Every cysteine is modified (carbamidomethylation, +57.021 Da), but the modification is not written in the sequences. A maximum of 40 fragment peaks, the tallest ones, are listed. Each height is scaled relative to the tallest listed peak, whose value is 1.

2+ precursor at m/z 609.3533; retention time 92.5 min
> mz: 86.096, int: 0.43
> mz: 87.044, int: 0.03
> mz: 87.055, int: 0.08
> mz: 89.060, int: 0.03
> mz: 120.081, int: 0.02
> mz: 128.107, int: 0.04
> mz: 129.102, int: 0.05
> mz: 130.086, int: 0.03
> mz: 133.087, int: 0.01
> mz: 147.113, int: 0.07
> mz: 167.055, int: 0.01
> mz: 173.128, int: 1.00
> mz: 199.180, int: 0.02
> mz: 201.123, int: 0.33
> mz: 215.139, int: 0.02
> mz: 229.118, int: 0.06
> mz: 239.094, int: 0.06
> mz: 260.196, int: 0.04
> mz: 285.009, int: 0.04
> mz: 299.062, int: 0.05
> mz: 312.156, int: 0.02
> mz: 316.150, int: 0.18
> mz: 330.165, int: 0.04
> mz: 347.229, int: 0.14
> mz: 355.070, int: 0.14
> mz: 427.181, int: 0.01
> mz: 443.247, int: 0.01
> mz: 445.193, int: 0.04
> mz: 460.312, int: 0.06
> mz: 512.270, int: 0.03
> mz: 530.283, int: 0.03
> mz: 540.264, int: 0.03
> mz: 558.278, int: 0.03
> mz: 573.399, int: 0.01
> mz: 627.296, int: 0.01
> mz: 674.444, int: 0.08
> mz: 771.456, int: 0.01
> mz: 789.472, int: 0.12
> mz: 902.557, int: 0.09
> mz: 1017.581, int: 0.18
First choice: SLDLDTLLSLK (secure, 99%)
Molecular formula: C54H96N12O19 | Theoretical neutral mass: 1216.6915 Da | Precursor error: +0.5 ppm | Explained intensity: 82% | Backbone bonds with an ion: 9 of 10 | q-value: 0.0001 | Measured neutral mass: 1216.692 Da | Stretches of unproven order: S1-L2
Explained peaks: 86.10 = imm(L/I), 129.10 = y1-H2O, 130.09 = y1-NH3, 147.11 = y1, 173.13 = a2, 201.12 = b2, 215.14 = TL internal, 229.12 = LD internal, 260.20 = y2, 312.16 = LDT-H2O internal, 316.15 = b3, 330.17 = LDT internal, 347.23 = y3, 443.25 = LDTL internal, 445.19 = DLDT internal, 460.31 = y4, 573.40 = y5, 627.30 = b6-H2O, 674.44 = y6, 771.46 = y7-H2O, 789.47 = y7, 902.56 = y8, 1017.58 = y9

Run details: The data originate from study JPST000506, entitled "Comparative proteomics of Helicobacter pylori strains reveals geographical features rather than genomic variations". Sample details: organism: Helicobacter pylori. The digesting enzyme was trypsin.